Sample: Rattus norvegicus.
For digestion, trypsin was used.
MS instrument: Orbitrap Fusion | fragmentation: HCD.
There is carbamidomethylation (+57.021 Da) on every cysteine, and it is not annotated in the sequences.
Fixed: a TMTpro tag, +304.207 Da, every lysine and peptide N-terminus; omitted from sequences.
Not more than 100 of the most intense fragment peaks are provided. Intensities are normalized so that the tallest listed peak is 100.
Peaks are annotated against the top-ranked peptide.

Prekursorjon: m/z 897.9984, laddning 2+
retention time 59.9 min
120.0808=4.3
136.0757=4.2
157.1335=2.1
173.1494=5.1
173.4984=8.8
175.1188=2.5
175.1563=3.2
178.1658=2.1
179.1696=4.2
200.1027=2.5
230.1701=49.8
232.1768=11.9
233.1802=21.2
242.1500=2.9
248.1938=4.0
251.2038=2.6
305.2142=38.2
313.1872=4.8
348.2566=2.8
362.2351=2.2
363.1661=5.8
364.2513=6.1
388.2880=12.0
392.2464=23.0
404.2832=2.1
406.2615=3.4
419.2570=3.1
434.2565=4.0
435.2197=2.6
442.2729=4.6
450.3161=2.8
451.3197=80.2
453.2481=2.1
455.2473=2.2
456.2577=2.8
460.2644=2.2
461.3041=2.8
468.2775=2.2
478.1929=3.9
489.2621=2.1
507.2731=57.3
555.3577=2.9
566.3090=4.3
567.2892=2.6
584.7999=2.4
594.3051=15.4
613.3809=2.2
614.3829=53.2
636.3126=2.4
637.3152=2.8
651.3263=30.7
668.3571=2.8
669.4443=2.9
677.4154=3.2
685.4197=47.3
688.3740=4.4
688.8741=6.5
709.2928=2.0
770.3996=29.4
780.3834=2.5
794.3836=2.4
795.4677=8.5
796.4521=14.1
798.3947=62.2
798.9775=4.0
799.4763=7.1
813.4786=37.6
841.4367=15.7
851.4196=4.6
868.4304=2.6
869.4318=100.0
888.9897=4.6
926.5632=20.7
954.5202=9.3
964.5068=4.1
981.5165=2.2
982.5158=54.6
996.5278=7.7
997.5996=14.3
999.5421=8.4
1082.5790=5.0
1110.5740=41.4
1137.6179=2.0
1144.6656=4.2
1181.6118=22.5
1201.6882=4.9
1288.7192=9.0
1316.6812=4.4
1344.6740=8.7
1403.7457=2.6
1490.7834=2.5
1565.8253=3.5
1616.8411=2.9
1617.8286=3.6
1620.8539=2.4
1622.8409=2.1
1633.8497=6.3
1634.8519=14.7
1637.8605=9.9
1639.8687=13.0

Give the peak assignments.
y1 +K (451.3197); y2 +Y (614.3829); y3 +A (685.4197); y4 +Q (813.4786); y5 +I (926.5632); y6 +A (997.5996); y7 +F (1144.6656); y8 +G (1201.6882); y9 +S (1288.7192); y10 +D (1403.7457); b1 +S (392.2464); b2 +D (507.2731); b3 +S (594.3051); b4 +G (651.3263); b5 +F (798.3947); b6 +A (869.4318); b7 +I (982.5158); b8 +Q (1110.5740); b9 +A (1181.6118); b10 +Y (1344.6740); y4-H2O (795.4677); y4-NH3 (796.4521); b2-H2O (489.2621); b5-H2O (780.3834); b6-H2O (851.4196); b7-H2O (964.5068); a1 (364.2513); a3 (566.3090); a5 (770.3996); a6 (841.4367); a7 (954.5202); a8 (1082.5790); a10 (1316.6812); parent-H2O++ (888.9897); internal QA (200.1027); internal IQ (242.1500); internal AIQ (313.1872); internal QAY (363.1661); imm F (120.0808); imm Y (136.0757); whole tag (305.2142)

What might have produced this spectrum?
- SDSGFAIQAYK | firm, 99%

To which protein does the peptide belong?
Putative monooxygenase p33MONOX (P33monox, Q5U2R6), residues 234 to 244; number of other genes with the same peptide: 2.

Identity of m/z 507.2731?
The ion b2 accounts for m/z 507.2731: the first 2 residues (SD), charge 1+.

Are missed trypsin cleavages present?
Missed cleavages: none.